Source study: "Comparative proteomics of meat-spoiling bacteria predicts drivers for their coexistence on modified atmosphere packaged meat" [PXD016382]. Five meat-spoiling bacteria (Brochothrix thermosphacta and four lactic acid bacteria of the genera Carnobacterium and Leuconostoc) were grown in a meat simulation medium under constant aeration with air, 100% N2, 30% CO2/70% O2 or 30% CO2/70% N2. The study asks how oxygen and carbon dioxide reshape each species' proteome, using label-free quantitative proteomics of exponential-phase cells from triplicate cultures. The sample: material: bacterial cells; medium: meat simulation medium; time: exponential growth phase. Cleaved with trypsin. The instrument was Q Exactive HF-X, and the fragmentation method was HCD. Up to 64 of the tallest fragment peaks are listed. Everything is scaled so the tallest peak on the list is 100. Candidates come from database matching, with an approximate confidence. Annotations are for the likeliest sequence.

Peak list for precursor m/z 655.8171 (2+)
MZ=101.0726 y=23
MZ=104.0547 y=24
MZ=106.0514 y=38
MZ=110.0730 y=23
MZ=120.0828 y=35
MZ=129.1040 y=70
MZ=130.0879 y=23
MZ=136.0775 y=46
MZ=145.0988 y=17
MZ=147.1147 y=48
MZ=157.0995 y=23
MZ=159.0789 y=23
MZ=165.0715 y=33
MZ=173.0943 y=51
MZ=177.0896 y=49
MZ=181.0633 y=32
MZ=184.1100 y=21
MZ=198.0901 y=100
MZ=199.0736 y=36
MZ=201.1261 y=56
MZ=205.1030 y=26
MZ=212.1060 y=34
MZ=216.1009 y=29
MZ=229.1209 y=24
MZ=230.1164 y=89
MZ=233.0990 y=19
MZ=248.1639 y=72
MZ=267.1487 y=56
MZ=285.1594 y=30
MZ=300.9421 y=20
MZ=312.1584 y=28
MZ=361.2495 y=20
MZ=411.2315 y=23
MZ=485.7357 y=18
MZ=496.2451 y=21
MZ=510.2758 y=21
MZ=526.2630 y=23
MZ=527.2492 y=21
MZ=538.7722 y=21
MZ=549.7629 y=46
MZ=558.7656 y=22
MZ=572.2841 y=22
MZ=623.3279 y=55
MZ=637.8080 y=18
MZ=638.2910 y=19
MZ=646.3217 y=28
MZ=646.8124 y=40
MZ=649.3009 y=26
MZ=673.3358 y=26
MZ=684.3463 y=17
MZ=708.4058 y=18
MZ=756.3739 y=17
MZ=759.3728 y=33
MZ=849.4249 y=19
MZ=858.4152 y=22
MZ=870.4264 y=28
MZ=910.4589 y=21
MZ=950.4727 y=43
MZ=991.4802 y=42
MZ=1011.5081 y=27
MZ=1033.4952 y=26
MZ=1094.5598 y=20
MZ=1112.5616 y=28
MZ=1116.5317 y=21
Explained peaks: 101.0726 is a2, 104.0547 is imm M, 106.0514 is y1, 110.0730 is imm H, 136.0775 is imm Y, 159.0789 is y2-H2O, 177.0896 is y2, 212.1060 is b3-H2O, 230.1164 is b3, 558.7656 is b11-H2O(2+), 646.8124 is p-H2O(2+), 649.3009 is y6, 849.4249 is y8, 870.4264 is b9, 950.4727 is y9, 1033.4952 is b10, 1116.5317 is b11-H2O
Suggested sequence: AGTMTTVHAYTAS
Certainty: very strong
Also possible: none in contention
Calculated monoisotopic mass: 1309.5973 Da | Precursor error: +17.1 ppm | Share of listed intensity explained: 28% | Backbone bonds with an ion: 8 of 12 | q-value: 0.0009 | Neutral mass: 1309.620 Da | Specificity: one end was not made by the enzyme | Order not shown by the fragments: A1-T3, T6-V7, H8-A9